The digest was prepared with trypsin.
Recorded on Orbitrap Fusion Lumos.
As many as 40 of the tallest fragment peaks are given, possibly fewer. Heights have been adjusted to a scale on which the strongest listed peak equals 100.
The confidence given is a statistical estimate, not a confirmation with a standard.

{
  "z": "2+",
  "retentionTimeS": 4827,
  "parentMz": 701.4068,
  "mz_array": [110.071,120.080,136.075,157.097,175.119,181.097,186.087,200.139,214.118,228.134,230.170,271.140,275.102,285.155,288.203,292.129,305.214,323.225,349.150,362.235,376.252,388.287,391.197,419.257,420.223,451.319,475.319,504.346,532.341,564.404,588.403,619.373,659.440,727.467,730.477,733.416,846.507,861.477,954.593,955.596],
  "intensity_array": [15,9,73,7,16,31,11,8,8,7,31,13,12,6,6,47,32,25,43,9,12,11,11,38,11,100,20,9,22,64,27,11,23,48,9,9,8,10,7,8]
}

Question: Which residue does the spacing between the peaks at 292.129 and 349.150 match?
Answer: Delta = 57.021; match: glycine (G) (residue mass 57.021).

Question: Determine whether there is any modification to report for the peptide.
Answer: Yes, it bears a TMTpro tag on K9.

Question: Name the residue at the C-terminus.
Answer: Lysine (K)

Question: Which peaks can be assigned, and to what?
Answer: 451.319 is y1 +K[+304.2071], 564.404 is y2 +I, 727.467 is y3 +Y, 954.593 is y5 +NL, 292.129 is b2 +YQ, 349.150 is b3 +G, 275.102 is b2-NH3, 157.097 is int. GV, 186.087 is int. QG, 200.139 is int. NL-CO, 214.118 is int. VN, 228.134 is int. NL, 271.140 is int. GVN, 285.155 is int. QGV, 391.197 is int. NLY, 136.075 is imm Y, 305.214 is intact tag, 955.596 is y5 M+1

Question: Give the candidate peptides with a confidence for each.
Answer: YQGVNLYIK[+304.2071]
Conf.: secure
Could also be: nothing close

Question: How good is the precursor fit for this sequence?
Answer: The computed m/z is 701.4067; the error is therefore +0.1 ppm.

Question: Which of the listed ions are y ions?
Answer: y1, y2, y3 and y5.